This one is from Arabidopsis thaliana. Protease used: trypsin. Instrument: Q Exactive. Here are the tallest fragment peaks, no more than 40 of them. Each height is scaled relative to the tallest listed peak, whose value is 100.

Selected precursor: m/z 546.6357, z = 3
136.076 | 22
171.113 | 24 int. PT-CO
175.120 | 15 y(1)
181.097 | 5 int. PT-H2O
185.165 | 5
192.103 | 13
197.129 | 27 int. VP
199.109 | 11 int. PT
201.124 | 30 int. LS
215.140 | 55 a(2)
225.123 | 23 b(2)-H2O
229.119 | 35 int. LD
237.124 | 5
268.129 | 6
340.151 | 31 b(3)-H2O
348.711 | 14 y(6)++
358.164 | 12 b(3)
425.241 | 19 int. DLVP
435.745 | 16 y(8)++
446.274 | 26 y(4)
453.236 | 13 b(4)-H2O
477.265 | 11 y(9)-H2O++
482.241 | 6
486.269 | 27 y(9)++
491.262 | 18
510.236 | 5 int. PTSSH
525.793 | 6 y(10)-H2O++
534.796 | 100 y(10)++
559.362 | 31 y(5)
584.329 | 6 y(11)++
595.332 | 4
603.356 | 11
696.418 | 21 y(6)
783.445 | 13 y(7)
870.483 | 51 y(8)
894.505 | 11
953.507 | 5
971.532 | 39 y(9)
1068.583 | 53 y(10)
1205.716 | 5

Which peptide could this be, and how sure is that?
ELDLVPTSSHLSLAR
Confidence: 0.99